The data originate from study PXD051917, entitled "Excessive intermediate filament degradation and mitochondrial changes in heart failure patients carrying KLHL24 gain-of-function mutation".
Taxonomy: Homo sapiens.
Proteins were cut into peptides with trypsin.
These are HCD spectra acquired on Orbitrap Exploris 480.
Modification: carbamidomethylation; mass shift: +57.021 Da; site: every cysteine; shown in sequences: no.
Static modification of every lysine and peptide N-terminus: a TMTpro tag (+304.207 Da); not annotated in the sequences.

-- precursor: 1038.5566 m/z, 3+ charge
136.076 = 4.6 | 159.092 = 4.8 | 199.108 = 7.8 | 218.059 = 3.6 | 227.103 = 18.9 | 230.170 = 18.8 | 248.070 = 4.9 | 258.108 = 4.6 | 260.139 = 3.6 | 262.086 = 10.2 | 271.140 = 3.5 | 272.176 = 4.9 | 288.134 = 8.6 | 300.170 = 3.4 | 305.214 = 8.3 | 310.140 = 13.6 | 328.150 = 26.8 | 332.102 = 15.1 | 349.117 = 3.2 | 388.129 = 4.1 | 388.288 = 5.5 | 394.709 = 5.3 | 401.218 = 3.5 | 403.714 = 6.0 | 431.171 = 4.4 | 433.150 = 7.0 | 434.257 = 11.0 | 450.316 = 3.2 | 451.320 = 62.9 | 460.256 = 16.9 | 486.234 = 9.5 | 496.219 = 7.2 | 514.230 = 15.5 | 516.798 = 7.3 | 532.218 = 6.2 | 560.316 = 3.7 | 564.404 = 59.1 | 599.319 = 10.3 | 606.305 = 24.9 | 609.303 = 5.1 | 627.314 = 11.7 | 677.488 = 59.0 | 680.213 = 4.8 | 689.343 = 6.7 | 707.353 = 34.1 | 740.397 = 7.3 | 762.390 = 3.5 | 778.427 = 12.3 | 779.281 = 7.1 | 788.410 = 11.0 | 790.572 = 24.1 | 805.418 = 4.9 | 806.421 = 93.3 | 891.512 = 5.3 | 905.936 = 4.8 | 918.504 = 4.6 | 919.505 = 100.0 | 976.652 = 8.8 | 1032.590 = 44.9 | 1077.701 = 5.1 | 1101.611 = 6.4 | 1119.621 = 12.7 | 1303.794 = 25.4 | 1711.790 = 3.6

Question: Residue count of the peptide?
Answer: 22 amino acid residues.

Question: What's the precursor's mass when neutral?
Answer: 3112.648 Da, i.e. (m/z − 1.00728) × 3.

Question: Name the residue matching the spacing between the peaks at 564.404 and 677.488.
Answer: The gap equals 113.084 and corresponds to leucine or isoleucine (L/I), which has a residue mass of 113.084.

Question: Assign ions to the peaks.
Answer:
451.320  y1 +K
564.404  y2 +L
677.488  y3 +I
790.572  y4 +I
976.652  y5 +W
1077.701  y6 +T
1303.794  y8 +PE
434.257  b1 +E
606.305  b3 +GD
707.353  b4 +T
806.421  b5 +V
919.505  b6 +I
1032.590  b7 +I
1119.621  b8 +S
1711.790  b13
689.343  b4-H2O
788.410  b5-H2O
1101.611  b8-H2O
778.427  a5
891.512  a6
199.108  internal-PE-CO
218.059  internal-CG
227.103  internal-PE
248.070  internal-SC
260.139  internal-TW-CO
262.086  internal-CT
271.140  internal-GNV
272.176  internal-WI-CO
288.134  internal-TW
300.170  internal-WI
310.140  internal-PET-H2O
328.150  internal-PET
332.102  internal-CGN
349.117  internal-SCT
401.218  internal-TWI
431.171  internal-CGNV
433.150  internal-TCGN
514.230  internal-PETW
627.314  internal-PETWI
740.397  internal-PETWII
159.092  Imm-W
305.214  cleaved tag

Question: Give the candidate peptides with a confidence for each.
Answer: EGDTVIISCTCGNVPETWIILK
Assignment confidence: 99%

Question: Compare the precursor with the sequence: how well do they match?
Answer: The theoretical value, m/z 1038.5551, yields a relative error of +1.5 ppm.

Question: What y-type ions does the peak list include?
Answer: y1, y2, y3, y4, y5, y6 and y8.

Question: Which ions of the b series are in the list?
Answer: b1, b3, b4, b5, b6, b7, b8 and b13.